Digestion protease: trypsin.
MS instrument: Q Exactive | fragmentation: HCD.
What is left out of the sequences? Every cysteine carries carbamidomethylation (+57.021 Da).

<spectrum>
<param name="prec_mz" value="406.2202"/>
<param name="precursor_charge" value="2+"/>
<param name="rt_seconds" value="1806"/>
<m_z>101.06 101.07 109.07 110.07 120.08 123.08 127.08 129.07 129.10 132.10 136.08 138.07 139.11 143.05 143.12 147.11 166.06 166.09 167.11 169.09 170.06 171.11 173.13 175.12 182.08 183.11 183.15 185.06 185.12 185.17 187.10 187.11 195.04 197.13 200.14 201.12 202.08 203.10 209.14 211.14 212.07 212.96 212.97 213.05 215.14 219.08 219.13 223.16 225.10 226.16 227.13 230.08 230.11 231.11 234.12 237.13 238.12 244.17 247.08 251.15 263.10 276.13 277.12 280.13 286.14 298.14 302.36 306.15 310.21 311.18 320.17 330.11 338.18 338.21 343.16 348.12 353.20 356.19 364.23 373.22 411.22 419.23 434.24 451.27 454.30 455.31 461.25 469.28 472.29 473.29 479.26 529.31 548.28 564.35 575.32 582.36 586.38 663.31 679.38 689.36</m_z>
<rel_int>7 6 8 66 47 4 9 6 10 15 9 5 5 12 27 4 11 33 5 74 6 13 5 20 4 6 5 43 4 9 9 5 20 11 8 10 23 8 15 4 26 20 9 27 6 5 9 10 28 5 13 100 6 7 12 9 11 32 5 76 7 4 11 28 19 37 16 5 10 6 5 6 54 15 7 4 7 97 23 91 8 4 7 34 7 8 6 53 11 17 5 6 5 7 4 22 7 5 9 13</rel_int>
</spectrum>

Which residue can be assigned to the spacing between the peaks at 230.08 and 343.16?
For a gap of 113.08, the match is leucine or isoleucine (L/I), with residue mass 113.08.

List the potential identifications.
DNILHSL
Conf.: 0.98

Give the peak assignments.
mz,ion
110.07,immonium H
132.10,y1
201.12,y2-H2O
202.08,a2
212.07,b2-H2O
213.05,b2-NH3
219.13,y2
230.08,b2
338.18,y3-H2O
343.16,b3
356.19,y3
364.23,int(ILH)
451.27,y4-H2O
469.28,y4
564.35,y5-H2O
582.36,y5
663.31,b6-NH3
679.38,y6-NH3

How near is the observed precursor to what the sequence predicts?
The error is +2.8 ppm relative to the theoretical m/z of 406.2191.

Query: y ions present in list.
y1, y2, y3, y4 and y5.